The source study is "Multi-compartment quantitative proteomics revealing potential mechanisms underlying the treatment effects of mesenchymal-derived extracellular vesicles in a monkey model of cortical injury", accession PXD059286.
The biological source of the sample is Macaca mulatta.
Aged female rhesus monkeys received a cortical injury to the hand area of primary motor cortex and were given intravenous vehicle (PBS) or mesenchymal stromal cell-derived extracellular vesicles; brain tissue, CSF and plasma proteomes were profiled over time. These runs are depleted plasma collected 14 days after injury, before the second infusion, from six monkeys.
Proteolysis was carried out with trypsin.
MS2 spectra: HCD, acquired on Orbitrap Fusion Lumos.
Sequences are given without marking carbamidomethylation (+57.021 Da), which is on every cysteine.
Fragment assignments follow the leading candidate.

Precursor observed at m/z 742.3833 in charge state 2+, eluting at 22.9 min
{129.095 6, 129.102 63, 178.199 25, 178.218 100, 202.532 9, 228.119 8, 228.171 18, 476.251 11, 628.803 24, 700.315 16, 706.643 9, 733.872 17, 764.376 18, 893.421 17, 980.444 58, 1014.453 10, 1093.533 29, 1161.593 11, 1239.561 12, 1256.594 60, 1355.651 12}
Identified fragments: y1-H2O+ = 129.102 | b2+ = 228.171 | y5+ = 476.251 | y11++ = 628.803 | parent-NH3++ = 733.872 | y7+ = 764.376 | y8+ = 893.421 | y9+ = 980.444 | y10+ = 1093.533 | y11-NH3+ = 1239.561 | y11+ = 1256.594 | y12+ = 1355.651
Sequence: KVYLSECKTGNGK
Probability correct: 99%
Not ruled out: none
PTMs: only the fixed ones | Calculated mass: 1482.7501 Da | Intensity explained: 64% | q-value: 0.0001 | Protein match: Plasminogen (PLG, P12545) | Residues: 97-109 | Order taken from the database: C7-K8, T9-K13